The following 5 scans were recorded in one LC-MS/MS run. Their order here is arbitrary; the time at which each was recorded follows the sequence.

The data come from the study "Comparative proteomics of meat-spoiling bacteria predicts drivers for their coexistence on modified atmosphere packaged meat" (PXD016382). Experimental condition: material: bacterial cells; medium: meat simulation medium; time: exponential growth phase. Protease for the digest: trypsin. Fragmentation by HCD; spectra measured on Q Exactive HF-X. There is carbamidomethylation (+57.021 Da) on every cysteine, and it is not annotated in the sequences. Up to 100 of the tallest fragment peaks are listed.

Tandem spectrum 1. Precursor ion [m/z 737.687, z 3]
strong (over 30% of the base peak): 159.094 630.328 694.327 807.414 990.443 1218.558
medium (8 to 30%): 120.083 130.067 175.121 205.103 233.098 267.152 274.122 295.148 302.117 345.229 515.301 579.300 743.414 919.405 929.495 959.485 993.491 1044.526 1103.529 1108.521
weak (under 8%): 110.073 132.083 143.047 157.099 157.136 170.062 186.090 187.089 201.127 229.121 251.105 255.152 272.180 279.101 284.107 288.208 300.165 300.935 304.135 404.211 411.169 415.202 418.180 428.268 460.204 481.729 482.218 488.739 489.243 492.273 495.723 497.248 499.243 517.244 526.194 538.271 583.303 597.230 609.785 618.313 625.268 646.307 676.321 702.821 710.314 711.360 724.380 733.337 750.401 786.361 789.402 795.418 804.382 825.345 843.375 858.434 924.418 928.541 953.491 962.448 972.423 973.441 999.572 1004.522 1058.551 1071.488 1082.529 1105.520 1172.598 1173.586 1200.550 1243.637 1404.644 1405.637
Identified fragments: y1 at 175.12 | y2 at 288.21 | y3 at 345.23 | y5 at 579.30 | y6 at 694.33 | y7 at 807.41 | y7++ at 404.21 | y8 at 993.49 | y8++ at 497.25 | y9 at 1108.52 | b2 at 295.15 | b5 at 646.31 | b6 at 733.34 | b7 at 804.38 | b8 at 919.41 | b8++ at 460.20 | b9 at 990.44 | b9++ at 495.72 | b10 at 1103.53 | b11 at 1218.56 | b11++ at 609.79 | b12 at 1404.64 | b12++ at 702.82 | y4-CH4SO at 428.27 | y5-CH4SO at 515.30 | y6-CH4SO at 630.33 | y6-H2O at 676.32 | y7-CH4SO at 743.41 | y7-H2O at 789.40 | y8-CH4SO at 929.50 | y8-NH3++ at 488.74 | y9-CH4SO at 1044.53 | b7-H2O at 786.36 | b9-H2O at 972.42 | b11-H2O at 1200.55 | a2 at 267.15 | a5 at 618.31 | a9 at 962.45 | internal-ID-CO at 201.13 | internal-ID at 229.12 | internal-DW-CO at 274.12 | internal-DW at 302.12 | internal-DHSA at 411.17 | internal-IDW at 415.20 | imm(H) at 110.07 | imm(F) at 120.08 | imm(W) at 159.09 | y8-NH3++ isotope at 489.24 | b12 isotope at 1405.64
Peptide call: FFVDHSADAIDWLDSM(ox)GIR
Assignment confidence: very strong
Likely interfering peptide: TMANVTFQNFFR (2+, m/z 738.37): b2 at 233.10 | b3 at 304.14 | b4 at 418.18 | y4 at 583.30 | y6 at 858.43 | y7 at 959.49 | y8 at 1058.55 | y9 at 1172.60 | y10 at 1243.64
Retention time: 58.2 min

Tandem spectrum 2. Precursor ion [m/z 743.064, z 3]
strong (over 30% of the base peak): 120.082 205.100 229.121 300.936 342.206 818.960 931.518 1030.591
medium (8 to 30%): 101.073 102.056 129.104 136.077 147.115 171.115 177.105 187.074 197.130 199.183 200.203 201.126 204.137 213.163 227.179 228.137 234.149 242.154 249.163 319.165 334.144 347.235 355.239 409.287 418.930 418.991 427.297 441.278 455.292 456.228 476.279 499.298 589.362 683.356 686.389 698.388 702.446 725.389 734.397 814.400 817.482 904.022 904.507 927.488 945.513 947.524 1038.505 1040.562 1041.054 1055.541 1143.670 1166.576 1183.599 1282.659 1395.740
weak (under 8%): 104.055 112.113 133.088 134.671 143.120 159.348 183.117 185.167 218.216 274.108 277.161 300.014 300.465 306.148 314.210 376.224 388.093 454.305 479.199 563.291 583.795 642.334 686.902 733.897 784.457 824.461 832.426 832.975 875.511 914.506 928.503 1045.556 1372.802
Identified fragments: y1 at 147.12 | y2 at 204.14 | y3 at 319.17 | y4 at 456.23 | y6 at 683.36 | y7 at 814.40 | y8 at 927.49 | y9 at 1055.54 | y10 at 1183.60 | y11 at 1282.66 | y12 at 1395.74 | y12++ at 698.39 | y13++ at 733.90 | y15++ at 818.96 | y16++ at 875.51 | y17++ at 904.02 | y18++ at 947.52 | y20++ at 1040.56 | b2 at 205.10 | b3 at 334.14 | b9 at 832.43 | b10 at 945.51 | b20++ at 1041.05 | y1-H2O at 129.10 | y9-NH3 at 1038.51 | y10-NH3 at 1166.58 | y10-NH3++ at 583.80 | y13-NH3++ at 725.39 | a2 at 177.11 | a3 at 306.15 | internal-GLG at 228.14 | internal-GLA at 242.15 | internal-GES at 274.11 | internal-LGLA at 355.24 | imm(Q) at 101.07 | imm(E) at 102.06 | imm(M) at 104.06 | imm(F) at 120.08
Peptide call: FGESGLGLAIVQQLMNLHDGK
Assignment confidence: very strong
Likely interfering peptide: LDLLVNDILELSK (2+, m/z 742.94): b2 at 229.12 | y2 at 234.15 | b3 at 342.21 | y3 at 347.24 | b4 at 455.29 | y4 at 476.28 | y5 at 589.36 | y6 at 702.45 | y7 at 817.48 | y8 at 931.52 | y9 at 1030.59 | y10 at 1143.67
Retention time: 66.6 min

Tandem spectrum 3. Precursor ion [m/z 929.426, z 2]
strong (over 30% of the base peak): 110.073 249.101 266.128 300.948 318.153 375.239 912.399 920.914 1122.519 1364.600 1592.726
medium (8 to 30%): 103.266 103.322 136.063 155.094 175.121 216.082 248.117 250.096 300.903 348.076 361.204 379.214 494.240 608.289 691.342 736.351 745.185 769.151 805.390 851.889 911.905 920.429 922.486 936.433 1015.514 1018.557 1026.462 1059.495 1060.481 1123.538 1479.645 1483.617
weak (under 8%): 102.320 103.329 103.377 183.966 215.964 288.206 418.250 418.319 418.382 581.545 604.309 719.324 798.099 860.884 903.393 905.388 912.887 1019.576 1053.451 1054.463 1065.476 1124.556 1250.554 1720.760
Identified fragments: y1 at 175.12 | y2 at 288.21 | y3 at 375.24 | y5 at 604.31 | y6 at 691.34 | y7 at 805.39 | y8 at 936.43 | y9 at 1065.48 | y11 at 1250.55 | y12 at 1364.60 | y13 at 1479.65 | y14 at 1592.73 | y15 at 1720.76 | y15++ at 860.88 | b2 at 266.13 | b3 at 379.21 | b4 at 494.24 | b5 at 608.29 | b6 at 736.35 | b9 at 1053.45 | b13 at 1483.62 | y15-H2O++ at 851.89 | b2-H2O at 248.12 | b2-NH3 at 249.10 | b3-H2O at 361.20 | b6-NH3 at 719.32 | b8-NH3 at 905.39 | parent-H2O++ at 920.43 | parent-NH3++ at 920.91 | imm(H) at 110.07 | b9 isotope at 1054.46
Peptide call: HQLDNQGEMNSNDSIR
Assignment confidence: very strong
Retention time: 29.7 min

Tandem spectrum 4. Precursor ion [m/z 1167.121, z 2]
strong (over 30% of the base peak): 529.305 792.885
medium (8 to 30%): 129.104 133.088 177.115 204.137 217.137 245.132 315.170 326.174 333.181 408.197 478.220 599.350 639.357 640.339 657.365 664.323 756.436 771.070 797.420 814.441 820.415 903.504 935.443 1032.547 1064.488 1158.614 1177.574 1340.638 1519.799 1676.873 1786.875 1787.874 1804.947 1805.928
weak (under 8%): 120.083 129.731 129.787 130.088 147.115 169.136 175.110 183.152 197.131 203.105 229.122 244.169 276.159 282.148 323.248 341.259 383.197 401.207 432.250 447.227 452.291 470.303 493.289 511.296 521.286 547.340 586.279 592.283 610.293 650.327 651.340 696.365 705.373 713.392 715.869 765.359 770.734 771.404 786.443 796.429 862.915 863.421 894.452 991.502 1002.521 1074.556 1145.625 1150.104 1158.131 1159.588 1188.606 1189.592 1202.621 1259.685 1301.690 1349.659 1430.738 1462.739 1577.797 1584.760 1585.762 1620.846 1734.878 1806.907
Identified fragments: y1 at 147.12 | y2 at 204.14 | y3 at 333.18 | y4 at 432.25 | y5 at 529.31 | y6 at 657.37 | y7 at 756.44 | y8 at 903.50 | y9 at 1032.55 | y10 at 1145.63 | y11 at 1259.69 | y13 at 1519.80 | y14 at 1620.85 | y15 at 1734.88 | b3 at 341.26 | b4 at 470.30 | b5 at 599.35 | b6 at 713.39 | b7 at 814.44 | b9 at 1074.56 | b10 at 1188.61 | b11 at 1301.69 | b12 at 1430.74 | b12++ at 715.87 | b13 at 1577.80 | b14 at 1676.87 | b15 at 1804.95 | y1-H2O at 129.10 | y1-NH3 at 130.09 | y3-H2O at 315.17 | y5-H2O at 511.30 | y6-H2O at 639.36 | y6-NH3 at 640.34 | b3-H2O at 323.25 | b4-H2O at 452.29 | b6-NH3 at 696.37 | b7-H2O at 796.43 | b7-NH3 at 797.42 | a7 at 786.44 | parent-NH3++ at 1158.61 | internal-PV-CO at 169.14 | internal-PV at 197.13 | internal-VE at 229.12 | internal-PVE at 326.17 | internal-PVEG at 383.20 | imm(F) at 120.08
Peptide call: KLVEENTPYNIEFVQPVEGK
Assignment confidence: very strong
Retention time: 49.7 min

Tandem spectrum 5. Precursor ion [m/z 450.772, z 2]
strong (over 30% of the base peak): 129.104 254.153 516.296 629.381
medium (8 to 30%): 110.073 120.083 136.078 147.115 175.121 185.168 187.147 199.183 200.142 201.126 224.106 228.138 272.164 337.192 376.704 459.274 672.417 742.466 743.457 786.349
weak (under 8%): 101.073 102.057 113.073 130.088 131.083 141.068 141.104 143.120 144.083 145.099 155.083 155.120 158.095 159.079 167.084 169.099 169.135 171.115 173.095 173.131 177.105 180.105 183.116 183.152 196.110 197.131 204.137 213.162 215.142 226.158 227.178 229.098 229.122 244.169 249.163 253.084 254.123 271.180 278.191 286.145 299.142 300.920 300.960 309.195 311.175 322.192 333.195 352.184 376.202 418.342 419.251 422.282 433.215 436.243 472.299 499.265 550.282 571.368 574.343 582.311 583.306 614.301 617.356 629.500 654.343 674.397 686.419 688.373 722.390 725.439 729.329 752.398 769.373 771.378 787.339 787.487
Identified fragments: y1 at 175.12 | y4 at 459.27 | y5 at 516.30 | y6 at 629.38 | y7 at 742.47 | b2 at 159.08 | b3 at 272.16 | y1-NH3 at 158.10 | y2-NH3 at 271.18 | y5-NH3 at 499.27 | y7-NH3 at 725.44 | b2-H2O at 141.07 | b3-H2O at 254.15 | a2 at 131.08 | a3 at 244.17 | internal-IGG at 228.14 | internal-GGN at 229.10
Peptide call: GTLIGGNIR
Assignment confidence: very strong
Retention time: 39.3 min